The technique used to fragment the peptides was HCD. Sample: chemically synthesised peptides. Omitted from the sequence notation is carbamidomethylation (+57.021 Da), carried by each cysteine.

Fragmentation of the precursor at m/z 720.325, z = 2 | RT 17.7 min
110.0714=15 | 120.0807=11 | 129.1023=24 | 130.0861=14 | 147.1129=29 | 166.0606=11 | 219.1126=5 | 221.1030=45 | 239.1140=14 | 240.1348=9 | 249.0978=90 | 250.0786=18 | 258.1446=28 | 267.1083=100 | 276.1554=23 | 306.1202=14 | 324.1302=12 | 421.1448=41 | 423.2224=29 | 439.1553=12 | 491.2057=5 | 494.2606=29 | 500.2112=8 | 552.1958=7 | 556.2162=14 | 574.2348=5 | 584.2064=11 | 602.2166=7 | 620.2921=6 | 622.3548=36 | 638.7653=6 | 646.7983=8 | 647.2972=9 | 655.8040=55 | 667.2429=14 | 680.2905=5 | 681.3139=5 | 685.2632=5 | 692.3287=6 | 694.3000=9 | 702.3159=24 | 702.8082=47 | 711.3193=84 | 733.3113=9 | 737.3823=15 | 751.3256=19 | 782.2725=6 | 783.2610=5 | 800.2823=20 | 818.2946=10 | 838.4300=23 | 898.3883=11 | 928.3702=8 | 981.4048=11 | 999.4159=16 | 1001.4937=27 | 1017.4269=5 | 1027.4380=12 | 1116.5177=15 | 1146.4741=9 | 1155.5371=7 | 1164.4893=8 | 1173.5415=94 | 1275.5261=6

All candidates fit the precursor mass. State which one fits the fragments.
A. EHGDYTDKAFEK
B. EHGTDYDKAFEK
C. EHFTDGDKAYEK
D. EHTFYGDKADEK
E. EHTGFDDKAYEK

A, namely EHGDYTDKAFEK.

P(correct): 99%
Peak annotations: b2 (267.1083) | y10 (1173.5415) | b2-H2O (249.0978) | precursor-H2O++ (711.3193) | y11++ (655.8040) | b4-H2O (421.1448) | y5 (622.3548) | y4 (494.2606) | y3 (423.2224) | y1 (147.1129) | y2-H2O (258.1446) | y8 (1001.4937) | y1-H2O (129.1023) | y2 (276.1554) | y7 (838.4300) | b7-H2O (800.2823) | b9-H2O (999.4159) | immonium H (110.0714) | y6 (737.3823) | y9 (1116.5177) | a2 (239.1140) | b3-H2O (306.1202) | y1-NH3 (130.0861) | b3 (324.1302) | b4 (439.1553) | b5-H2O (584.2064) | immonium F (120.0807) | b7 (818.2946) | b10-H2O (1146.4741) | y11-H2O++ isotope (647.2972) | b9-H2O++ (500.2112) | b8-H2O (928.3702) | b10 (1164.4893) | y11-H2O++ (646.7983) | y10-H2O (1155.5371) | b5 (602.2166) | b11-H2O (1275.5261) | b11-NH3++ (638.7653) | b9 (1017.4269) | b10-NH3++ (574.2348) | int AF (219.1126) | b6-H2O (685.2632)